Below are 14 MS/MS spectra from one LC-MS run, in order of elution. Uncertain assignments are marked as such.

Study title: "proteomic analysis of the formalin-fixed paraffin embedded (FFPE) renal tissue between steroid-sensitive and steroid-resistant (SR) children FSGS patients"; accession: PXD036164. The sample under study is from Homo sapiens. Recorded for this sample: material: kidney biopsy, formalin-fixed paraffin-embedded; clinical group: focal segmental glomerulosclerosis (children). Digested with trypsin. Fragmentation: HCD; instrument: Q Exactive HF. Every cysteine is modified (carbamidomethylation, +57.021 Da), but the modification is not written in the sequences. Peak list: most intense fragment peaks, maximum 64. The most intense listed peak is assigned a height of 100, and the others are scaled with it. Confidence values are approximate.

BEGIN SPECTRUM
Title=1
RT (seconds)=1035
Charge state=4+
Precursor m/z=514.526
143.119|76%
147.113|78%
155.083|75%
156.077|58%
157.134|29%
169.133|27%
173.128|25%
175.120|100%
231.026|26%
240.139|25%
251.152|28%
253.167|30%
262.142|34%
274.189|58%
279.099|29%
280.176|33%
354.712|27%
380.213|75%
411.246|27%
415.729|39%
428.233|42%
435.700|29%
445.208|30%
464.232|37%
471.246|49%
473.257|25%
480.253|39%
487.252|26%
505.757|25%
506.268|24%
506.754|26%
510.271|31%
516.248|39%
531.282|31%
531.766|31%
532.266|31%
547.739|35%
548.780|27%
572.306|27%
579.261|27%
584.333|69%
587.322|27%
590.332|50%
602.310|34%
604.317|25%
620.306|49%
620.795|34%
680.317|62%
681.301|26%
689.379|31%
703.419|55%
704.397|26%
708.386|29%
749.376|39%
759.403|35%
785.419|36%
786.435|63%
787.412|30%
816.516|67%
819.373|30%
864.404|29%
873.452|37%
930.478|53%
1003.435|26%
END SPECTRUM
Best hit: K(+14.02)HGPVGLLHVDAHTDTTDK [90%]
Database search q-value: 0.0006 | Protein match: Guanidino acid hydrolase, mitochondrial (AGMAT, Q9BSE5) | Order not fixed by the main ion series: K1-H2, G3-G6, H9-V10, A12-H13
Fragment assignments:
- y_1, 147.11
- y_2, 262.14
- b_2, 280.18
- y_8-H2O²⁺, 435.70
- y_4, 464.23
- p-NH3⁴⁺, 510.27
- b_15³⁺, 531.28
- y_5, 579.26
- b_11²⁺, 584.33
- b_6, 590.33
- y_6, 680.32
- b_7, 703.42
- b_15-H2O²⁺, 787.41
- b_8, 816.52
- y_9, 1003.44

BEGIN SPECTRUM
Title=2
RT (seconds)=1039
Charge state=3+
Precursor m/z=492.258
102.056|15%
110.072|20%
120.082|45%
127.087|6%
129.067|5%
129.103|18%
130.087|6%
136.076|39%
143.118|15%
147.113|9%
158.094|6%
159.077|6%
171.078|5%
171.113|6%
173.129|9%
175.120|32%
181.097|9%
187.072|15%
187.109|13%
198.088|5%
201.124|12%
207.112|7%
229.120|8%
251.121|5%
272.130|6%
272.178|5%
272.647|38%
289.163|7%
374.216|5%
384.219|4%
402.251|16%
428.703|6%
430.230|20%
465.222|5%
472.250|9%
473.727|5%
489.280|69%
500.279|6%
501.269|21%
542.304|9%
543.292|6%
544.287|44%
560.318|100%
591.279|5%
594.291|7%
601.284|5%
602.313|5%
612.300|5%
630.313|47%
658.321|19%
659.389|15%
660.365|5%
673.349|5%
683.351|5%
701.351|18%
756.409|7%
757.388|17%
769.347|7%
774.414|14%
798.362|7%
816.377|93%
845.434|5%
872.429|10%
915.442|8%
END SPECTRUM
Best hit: K(+14.02)ATDAEADVASLNR [70%] or KATD(+14.02)AEADVASLNR [15%] or other [15%]
Too few site-determining ions to place the modification firmly.
Fragment assignments for the leading candidate:
- immonium E, 102.06
- int VA-CO, 143.12
- y_1-NH3, 158.09
- int AS, 159.08
- int VA, 171.11
- int SL-CO, 173.13
- y_1, 175.12
- int DA, 187.07
- int SL, 201.12
- y_2, 289.16
- y_3, 402.25
- b_4, 430.23
- y_4-NH3, 472.25
- y_4, 489.28
- b_5, 501.27
- y_5-H2O, 542.30
- y_5-NH3, 543.29
- y_5, 560.32
- a_6, 602.31
- b_6-H2O, 612.30
- b_6, 630.31
- y_6, 659.39
- b_7, 701.35
- y_7-H2O, 756.41
- y_7-NH3, 757.39
- y_7, 774.41
- b_8-H2O, 798.36
- b_8, 816.38
- b_9, 915.44

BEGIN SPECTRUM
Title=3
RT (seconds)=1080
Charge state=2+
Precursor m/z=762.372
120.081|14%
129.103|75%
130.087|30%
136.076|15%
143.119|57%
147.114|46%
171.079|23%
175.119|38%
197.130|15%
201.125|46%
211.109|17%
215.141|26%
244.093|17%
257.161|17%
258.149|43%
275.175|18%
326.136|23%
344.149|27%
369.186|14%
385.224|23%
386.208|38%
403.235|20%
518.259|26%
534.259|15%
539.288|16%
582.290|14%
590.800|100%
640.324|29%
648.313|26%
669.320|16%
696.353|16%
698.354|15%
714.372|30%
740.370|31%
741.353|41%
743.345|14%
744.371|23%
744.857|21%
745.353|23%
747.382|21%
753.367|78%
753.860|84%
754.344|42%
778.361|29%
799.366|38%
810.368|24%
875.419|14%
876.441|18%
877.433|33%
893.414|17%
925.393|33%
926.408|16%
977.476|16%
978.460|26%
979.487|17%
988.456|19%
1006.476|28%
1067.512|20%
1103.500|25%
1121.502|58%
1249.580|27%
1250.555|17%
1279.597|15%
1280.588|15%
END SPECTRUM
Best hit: EVDLK(+14.02)DYEDQQK [90%]
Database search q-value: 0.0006 | Protein match: Fibrinogen alpha chain (FGA, P02671) | Order not fixed by the main ion series: E1-V2
Fragment assignments:
- y_1-H2O, 129.10
- y_1-NH3, 130.09
- immonium Y, 136.08
- y_1, 147.11
- a_2, 201.13
- b_2-H2O, 211.11
- int DQ, 244.09
- y_2-H2O, 257.16
- y_2-NH3, 258.15
- y_2, 275.18
- b_3-H2O, 326.14
- b_3, 344.15
- y_3-H2O, 385.22
- y_3-NH3, 386.21
- y_3, 403.24
- y_4, 518.26
- y_8²⁺, 534.26
- y_9-NH3²⁺, 582.29
- y_9²⁺, 590.80
- y_10²⁺, 648.31
- b_6-H2O, 696.35
- b_6, 714.37
- p-H2O²⁺, 753.37
- p-NH3²⁺, 753.86
- y_6, 810.37
- b_7, 877.43
- y_7, 925.39
- b_8-H2O, 988.46
- b_8, 1006.48
- y_8, 1067.51
- b_9-H2O, 1103.50
- b_9, 1121.50
- b_10, 1249.58

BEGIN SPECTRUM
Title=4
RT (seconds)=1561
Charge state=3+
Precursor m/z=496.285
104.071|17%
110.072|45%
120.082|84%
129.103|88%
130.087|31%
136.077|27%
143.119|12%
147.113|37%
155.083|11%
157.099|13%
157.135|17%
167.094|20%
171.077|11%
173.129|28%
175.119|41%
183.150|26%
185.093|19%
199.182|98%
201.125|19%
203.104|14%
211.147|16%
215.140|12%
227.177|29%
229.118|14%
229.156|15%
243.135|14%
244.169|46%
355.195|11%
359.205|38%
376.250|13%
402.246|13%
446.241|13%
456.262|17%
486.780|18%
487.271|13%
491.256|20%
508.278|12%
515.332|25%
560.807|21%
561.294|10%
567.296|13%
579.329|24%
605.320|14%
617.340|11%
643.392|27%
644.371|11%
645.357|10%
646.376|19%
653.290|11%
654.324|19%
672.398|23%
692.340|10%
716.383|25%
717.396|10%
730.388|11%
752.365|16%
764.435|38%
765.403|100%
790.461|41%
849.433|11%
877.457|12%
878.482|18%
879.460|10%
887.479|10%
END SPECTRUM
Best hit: K(+27.99)PLPDHVSIVEPK [80%] or (+27.99)-KPLPDHVSIVEPK [10%]
Too few site-determining ions to place the modification firmly.
Protein match: Small ribosomal subunit protein uS3 (RPS3, P23396)
Fragment assignments for the leading candidate:
- immonium H, 110.07
- a_1, 129.10
- y_1-NH3, 130.09
- y_1, 147.11
- b_3-H2O²⁺, 175.12
- y_2, 244.17
- y_3-H2O, 355.20
- b_9²⁺, 508.28
- y_10²⁺, 560.81
- b_5-H2O, 561.29
- y_11²⁺, 617.34
- y_6, 672.40
- b_6, 716.38

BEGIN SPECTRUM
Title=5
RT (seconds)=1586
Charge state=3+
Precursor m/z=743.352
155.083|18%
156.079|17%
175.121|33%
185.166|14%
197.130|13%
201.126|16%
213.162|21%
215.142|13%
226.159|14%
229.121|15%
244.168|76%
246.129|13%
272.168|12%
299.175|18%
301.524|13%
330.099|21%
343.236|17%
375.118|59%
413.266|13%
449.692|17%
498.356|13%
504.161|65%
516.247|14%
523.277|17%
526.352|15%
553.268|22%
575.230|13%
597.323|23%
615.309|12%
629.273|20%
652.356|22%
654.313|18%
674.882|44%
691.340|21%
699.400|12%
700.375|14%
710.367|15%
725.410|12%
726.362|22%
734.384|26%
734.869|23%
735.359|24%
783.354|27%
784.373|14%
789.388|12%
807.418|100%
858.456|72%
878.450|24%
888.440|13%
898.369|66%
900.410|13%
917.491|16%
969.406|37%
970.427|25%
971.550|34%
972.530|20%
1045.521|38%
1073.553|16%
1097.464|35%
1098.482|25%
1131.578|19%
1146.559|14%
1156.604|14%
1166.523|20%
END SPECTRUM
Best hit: K(+14.02)CSYTEDAQCIDGTIEVPK [30%] or KCSYTE(+14.02)DAQCIDGTIEVPK [5%] or other [65%]
Too few site-determining ions to place the modification firmly.
Fragment assignments for the leading candidate:
- y_2, 244.17
- y_3, 343.24
- b_7²⁺, 449.69
- y_8, 858.46
- b_7, 898.37
- b_8, 969.41
- y_9, 971.55
- b_9, 1097.46
- y_10, 1131.58

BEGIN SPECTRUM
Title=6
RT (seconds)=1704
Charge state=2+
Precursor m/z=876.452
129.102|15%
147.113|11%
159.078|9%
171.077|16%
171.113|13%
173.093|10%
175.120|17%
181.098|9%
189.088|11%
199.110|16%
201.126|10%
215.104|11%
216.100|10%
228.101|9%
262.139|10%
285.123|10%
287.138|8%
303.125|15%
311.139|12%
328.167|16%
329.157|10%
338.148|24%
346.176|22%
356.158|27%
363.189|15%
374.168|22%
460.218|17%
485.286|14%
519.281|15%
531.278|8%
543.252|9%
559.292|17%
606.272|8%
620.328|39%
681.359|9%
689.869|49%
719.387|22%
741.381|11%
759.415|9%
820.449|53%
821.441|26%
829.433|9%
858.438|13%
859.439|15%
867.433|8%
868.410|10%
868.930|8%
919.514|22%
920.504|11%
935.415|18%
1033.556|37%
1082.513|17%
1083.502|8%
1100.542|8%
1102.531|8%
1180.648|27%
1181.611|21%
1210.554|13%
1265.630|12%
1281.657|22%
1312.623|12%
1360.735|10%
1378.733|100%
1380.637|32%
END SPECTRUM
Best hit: STGGAPTFNVTVTK(+27.99)TDK [90%]
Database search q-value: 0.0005 | Protein match: Profilin-1 (PFN1, P07737) | Order not fixed by the main ion series: S1-T2, G3-A5, P6-F8
Fragment assignments:
- y_1-H2O, 129.10
- y_1, 147.11
- int TG, 159.08
- b_2-H2O, 171.08
- int PT-CO, 171.11
- int PT-H2O, 181.10
- b_2, 189.09
- int PT, 199.11
- int VT, 201.13
- int TGG, 216.10
- b_3-H2O, 228.10
- y_2, 262.14
- b_4-H2O, 285.12
- int TGGA, 287.14
- a_5, 346.18
- b_5-H2O, 356.16
- y_3, 363.19
- b_5, 374.17
- int PTFN, 460.22
- y_4, 519.28
- int PTFNV, 559.29
- y_5, 620.33
- y_12-NH3²⁺, 681.36
- y_12²⁺, 689.87
- y_6, 719.39
- y_7, 820.45
- p-H2O²⁺, 867.43
- y_8, 919.51
- y_9, 1033.56
- y_12, 1378.73

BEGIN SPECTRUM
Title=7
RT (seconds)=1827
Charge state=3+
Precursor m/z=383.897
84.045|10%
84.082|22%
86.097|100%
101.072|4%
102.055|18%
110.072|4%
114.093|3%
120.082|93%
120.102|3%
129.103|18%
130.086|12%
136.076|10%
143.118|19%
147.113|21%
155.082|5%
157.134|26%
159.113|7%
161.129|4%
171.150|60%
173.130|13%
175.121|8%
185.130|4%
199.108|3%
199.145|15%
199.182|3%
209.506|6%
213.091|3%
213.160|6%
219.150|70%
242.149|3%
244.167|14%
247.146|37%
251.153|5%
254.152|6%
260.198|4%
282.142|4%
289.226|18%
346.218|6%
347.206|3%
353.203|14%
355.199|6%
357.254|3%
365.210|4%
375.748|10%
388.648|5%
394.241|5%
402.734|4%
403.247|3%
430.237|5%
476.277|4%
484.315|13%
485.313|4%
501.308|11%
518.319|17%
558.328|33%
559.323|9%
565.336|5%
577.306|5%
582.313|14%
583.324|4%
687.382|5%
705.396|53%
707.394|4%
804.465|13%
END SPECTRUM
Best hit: VVFVFGPDK(+14.02)K [90%]
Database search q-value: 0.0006 | Protein match: Peroxiredoxin-6 (PRDX6, P30041) | Order not fixed by the main ion series: P7-D8
Fragment assignments:
- immonium K-NH3, 84.08
- immonium F, 120.08
- y_1-H2O, 129.10
- y_1-NH3, 130.09
- y_1, 147.11
- int GP, 155.08
- a_2, 171.15
- b_2, 199.15
- int VF-CO, 219.15
- y_4-H2O²⁺, 242.15
- int VF, 247.15
- y_4²⁺, 251.15
- y_2, 289.23
- b_3, 346.22
- y_6²⁺, 353.20
- int PDK(+14.02), 355.20
- y_7²⁺, 402.73
- y_8²⁺, 476.28
- y_4, 501.31
- y_5, 558.33
- y_6-H2O, 687.38
- y_6, 705.40
- y_7, 804.47

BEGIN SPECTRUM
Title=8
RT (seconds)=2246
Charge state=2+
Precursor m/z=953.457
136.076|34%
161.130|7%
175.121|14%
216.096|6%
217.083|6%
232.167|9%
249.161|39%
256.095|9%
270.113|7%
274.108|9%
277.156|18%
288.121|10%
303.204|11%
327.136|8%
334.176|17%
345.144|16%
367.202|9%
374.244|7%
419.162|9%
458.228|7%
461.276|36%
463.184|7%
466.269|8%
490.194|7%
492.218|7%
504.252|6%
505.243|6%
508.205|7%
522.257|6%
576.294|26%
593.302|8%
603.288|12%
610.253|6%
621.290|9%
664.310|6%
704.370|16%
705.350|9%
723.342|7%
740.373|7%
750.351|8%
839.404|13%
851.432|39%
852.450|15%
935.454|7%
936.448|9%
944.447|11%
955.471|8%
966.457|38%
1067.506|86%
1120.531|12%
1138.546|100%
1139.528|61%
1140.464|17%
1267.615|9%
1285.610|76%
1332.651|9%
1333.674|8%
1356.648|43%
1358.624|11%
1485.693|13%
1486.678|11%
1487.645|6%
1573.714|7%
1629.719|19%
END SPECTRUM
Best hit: no reliable match

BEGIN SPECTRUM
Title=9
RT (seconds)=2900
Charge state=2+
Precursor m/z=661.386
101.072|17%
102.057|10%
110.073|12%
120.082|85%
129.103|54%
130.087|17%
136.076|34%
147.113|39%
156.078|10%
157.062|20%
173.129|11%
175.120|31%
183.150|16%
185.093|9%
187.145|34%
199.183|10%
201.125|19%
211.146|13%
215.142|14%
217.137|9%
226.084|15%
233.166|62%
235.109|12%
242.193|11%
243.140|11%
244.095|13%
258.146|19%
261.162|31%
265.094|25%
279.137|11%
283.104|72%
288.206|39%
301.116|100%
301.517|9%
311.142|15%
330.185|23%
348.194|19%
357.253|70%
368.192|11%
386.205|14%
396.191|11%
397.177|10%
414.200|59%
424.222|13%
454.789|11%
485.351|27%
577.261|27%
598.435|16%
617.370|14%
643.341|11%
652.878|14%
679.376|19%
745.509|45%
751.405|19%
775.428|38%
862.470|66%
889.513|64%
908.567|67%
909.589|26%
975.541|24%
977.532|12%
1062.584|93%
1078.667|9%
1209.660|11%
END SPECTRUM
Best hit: (+27.99)-QSGLYFIKPLK [90%]
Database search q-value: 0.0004 | Protein match: Fibrinogen gamma chain (FGG, P02679) | Order not fixed by the main ion series: none
Fragment assignments:
- immonium Q, 101.07
- immonium F, 120.08
- y_1-H2O, 129.10
- y_1-NH3, 130.09
- immonium Y, 136.08
- y_1, 147.11
- b_1, 157.06
- int PL-CO, 183.15
- int PL, 211.15
- b_2-H2O, 226.08
- int FI-CO, 233.17
- b_2, 244.10
- int SGL, 258.15
- int FI, 261.16
- b_3-H2O, 283.10
- b_3, 301.12
- int YF, 311.14
- y_3, 357.25
- a_4, 386.21
- b_4-H2O, 396.19
- b_4-NH3, 397.18
- b_4, 414.20
- y_7²⁺, 454.79
- y_4, 485.35
- b_5, 577.26
- y_5, 598.44
- p-NH3²⁺, 652.88
- y_6, 745.51
- y_7, 908.57
- b_9, 1062.58
- y_9, 1078.67

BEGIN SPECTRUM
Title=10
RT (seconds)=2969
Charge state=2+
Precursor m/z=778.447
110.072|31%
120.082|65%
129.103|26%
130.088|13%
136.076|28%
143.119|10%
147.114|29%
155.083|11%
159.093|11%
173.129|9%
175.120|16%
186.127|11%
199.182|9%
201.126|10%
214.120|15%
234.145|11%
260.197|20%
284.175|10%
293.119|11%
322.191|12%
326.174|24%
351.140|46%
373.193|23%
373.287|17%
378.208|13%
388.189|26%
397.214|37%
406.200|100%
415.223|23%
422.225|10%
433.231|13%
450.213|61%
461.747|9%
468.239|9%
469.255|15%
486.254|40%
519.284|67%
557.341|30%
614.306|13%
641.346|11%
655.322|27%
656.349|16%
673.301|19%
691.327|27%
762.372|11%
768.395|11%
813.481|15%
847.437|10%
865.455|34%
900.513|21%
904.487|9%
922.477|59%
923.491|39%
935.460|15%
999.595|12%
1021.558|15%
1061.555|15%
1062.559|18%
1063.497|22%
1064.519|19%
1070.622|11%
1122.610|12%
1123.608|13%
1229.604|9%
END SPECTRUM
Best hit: (+27.99)-TLTAAAVSGAQPILSK [40%] or other [60%]
Fragment assignments:
- y_1-H2O, 129.10
- y_1-NH3, 130.09
- y_1, 147.11
- y_2, 234.15
- b_3-H2O, 326.17
- b_4-H2O, 397.21
- b_4, 415.22
- b_5-H2O, 468.24
- b_5, 486.25
- b_7, 656.35
- y_8, 813.48
- y_9, 900.51
- y_10, 999.60
- y_11, 1070.62

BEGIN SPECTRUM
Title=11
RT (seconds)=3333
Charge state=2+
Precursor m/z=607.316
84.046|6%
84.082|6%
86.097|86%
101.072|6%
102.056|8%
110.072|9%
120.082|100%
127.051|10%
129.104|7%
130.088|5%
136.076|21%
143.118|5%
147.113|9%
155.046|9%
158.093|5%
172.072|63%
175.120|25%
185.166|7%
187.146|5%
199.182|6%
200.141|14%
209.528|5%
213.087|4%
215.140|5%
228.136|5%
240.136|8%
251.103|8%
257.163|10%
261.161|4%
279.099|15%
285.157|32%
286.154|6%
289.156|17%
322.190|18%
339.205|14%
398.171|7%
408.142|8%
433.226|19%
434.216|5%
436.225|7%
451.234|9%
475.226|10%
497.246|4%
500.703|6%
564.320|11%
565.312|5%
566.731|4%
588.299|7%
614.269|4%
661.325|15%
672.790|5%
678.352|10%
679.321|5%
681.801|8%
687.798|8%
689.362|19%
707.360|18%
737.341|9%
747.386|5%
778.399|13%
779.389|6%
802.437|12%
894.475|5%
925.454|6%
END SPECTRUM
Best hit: (+27.99)-IFFAGTETATK [35%] or other [65%]
Fragment assignments:
- immonium E-H2O, 84.05
- immonium K-NH3, 84.08
- immonium L/I, 86.10
- immonium E, 102.06
- immonium F, 120.08
- y_1-H2O, 129.10
- y_1-NH3, 130.09
- y_1, 147.11
- a_2, 261.16
- b_2, 289.16
- b_3, 436.23
- y_7, 707.36
- y_8, 778.40

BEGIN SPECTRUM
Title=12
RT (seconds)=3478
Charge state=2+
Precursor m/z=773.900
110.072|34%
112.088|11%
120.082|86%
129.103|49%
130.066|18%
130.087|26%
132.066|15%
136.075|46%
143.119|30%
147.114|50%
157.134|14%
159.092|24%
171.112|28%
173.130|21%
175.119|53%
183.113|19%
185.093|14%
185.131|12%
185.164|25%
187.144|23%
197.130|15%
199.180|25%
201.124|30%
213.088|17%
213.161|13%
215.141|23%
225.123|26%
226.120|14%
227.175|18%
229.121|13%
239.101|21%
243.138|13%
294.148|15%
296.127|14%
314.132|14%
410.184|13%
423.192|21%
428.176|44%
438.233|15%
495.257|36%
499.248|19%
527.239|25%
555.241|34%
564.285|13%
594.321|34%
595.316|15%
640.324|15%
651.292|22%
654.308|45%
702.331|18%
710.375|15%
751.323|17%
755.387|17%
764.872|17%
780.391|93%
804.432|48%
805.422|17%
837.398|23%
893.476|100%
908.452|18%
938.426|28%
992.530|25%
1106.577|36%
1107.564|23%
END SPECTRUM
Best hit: (+27.99)-VPSENVLGEVGSGFK [90%]
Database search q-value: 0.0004 | Protein match: Very long-chain specific acyl-CoA dehydrogenase, mitochondrial (ACADVL, P49748) | Order not fixed by the main ion series: V1-P2, S3-E4, G8-E9, S12-F14
Fragment assignments:
- immonium F, 120.08
- y_1-H2O, 129.10
- y_1-NH3, 130.09
- y_1, 147.11
- a_2, 197.13
- b_2, 225.12
- b_3-H2O, 294.15
- b_4-H2O, 423.19
- int PSEN, 428.18
- y_4, 438.23
- y_5, 495.26
- b_5, 555.24
- y_6, 594.32
- b_6, 654.31
- p-H2O²⁺, 764.87
- y_8, 780.39
- y_9, 893.48
- y_10, 992.53
- y_11, 1106.58

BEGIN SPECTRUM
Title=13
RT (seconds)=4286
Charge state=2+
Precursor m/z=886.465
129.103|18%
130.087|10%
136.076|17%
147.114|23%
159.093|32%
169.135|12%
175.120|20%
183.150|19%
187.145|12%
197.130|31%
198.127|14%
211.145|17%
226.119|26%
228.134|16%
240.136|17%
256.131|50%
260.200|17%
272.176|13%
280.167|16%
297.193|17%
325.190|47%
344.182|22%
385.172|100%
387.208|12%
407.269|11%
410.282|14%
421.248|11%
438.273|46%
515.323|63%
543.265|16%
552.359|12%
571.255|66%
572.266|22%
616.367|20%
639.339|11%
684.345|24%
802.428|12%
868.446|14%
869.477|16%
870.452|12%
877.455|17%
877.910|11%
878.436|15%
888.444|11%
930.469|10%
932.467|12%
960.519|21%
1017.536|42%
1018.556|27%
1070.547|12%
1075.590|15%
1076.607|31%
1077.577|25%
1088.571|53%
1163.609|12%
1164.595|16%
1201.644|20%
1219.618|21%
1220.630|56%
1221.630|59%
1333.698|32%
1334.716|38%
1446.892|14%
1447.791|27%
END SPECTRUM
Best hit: (+27.99)-NLEWIAGGTWTPSALK [90%]
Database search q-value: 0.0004 | Protein match: Collagen alpha-2(VI) chain (COL6A2, P12110) | Order not fixed by the main ion series: N1-L2, G8-W10, P12-A14
Fragment assignments:
- y_1-H2O, 129.10
- y_1-NH3, 130.09
- y_1, 147.11
- immonium W, 159.09
- a_2, 228.13
- b_2, 256.13
- y_2, 260.20
- b_3, 385.17
- y_5, 515.32
- b_4, 571.26
- y_6, 616.37
- b_5, 684.35
- p-H2O²⁺, 877.46
- y_9, 960.52
- y_10, 1017.54
- y_11-H2O, 1070.55
- y_11, 1088.57
- y_12, 1201.64

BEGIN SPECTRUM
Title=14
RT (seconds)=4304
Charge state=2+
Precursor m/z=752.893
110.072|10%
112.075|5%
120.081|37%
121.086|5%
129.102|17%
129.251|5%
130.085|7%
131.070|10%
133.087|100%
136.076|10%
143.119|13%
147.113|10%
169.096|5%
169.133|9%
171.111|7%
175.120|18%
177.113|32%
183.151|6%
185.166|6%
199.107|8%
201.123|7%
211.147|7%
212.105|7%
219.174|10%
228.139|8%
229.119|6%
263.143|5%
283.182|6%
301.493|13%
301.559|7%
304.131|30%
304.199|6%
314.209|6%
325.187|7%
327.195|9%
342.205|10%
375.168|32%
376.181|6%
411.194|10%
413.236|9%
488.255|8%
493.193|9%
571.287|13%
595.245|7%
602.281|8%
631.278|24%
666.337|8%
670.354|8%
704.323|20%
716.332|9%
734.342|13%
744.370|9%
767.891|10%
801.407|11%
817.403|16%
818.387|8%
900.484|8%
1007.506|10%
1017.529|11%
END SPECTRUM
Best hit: (+27.99)-FGAALTVLGDVNGDK [40%] or other [60%]
Fragment assignments:
- immonium F, 120.08
- immonium F 13C, 121.09
- y_1-H2O, 129.10
- y_1-NH3, 130.09
- y_1, 147.11
- b_3, 304.13
- int LTV, 314.21
- b_4, 375.17
- b_5, 488.26
- b_6-H2O, 571.29
- b_7-H2O, 670.35
- y_7, 704.32
- p-NH3²⁺, 744.37
- y_8, 817.40
- y_10, 1017.53